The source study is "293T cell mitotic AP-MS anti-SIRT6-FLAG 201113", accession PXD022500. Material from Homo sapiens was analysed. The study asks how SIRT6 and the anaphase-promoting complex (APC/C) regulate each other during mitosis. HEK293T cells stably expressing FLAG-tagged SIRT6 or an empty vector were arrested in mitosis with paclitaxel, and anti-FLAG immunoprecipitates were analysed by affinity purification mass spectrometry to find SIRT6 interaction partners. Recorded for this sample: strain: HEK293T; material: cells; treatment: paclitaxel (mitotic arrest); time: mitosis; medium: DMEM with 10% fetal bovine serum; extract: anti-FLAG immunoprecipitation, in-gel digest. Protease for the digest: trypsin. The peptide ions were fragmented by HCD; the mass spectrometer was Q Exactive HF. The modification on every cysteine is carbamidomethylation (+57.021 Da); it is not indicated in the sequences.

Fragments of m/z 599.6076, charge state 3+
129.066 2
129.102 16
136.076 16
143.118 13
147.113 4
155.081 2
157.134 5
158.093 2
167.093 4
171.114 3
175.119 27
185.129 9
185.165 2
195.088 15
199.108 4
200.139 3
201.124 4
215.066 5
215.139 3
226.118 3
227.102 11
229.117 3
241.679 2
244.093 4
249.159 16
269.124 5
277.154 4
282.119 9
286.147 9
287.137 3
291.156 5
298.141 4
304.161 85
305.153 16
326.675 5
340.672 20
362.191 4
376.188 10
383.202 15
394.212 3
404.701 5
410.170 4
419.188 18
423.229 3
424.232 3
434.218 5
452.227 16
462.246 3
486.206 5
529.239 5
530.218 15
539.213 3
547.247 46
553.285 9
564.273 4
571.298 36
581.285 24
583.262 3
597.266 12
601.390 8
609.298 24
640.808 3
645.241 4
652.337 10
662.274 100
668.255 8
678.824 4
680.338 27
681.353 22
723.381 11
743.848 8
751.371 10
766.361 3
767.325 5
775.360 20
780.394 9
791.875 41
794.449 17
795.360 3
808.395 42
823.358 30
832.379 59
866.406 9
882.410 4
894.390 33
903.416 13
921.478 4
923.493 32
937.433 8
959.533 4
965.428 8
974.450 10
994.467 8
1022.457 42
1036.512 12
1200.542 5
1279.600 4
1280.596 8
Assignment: (ac)-GDPERPEAAGLDQDER
Match confidence: confident
Chemical formula: C72H113N23O31; Calculated mass: 1795.7973 Da; Precursor mass error: +2.0 ppm; Bond coverage: 12 of 15; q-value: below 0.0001; Protein match: Ribonucleoside-diphosphate reductase subunit M2 B (RRM2B, Q7LG56); Precursor neutral mass: 1795.801 Da
Peak labels:
y1+ 175.119
y2+ 304.161
y3+ 419.188
y4+ 547.247
y5+ 662.274
y6+ 775.360
y7+ 832.379
y8+ 903.416
y9+ 974.450
y11+ 1200.542
y12++ 678.824
y14++ 791.875
b2+ 215.066
b5+ 597.266
b7+ 823.358
b8+ 894.390
b9+ 965.428
b10+ 1022.457
y1-NH3+ 158.093
y2-H2O+ 286.147
y2-NH3+ 287.137
y4-H2O+ 529.239
y4-NH3+ 530.218
y5-NH3+ 645.241
a7+ 795.360
a9+ 937.433
internal AG 129.066
internal GL-CO 143.118
internal GL 171.114
internal PE-CO 199.108
internal LD-CO 201.124
internal PE 227.102
internal LD 229.117
internal DQ 244.093
internal PEA 298.141
internal PER 383.202
internal PERPE 609.298
internal PERPEA 680.338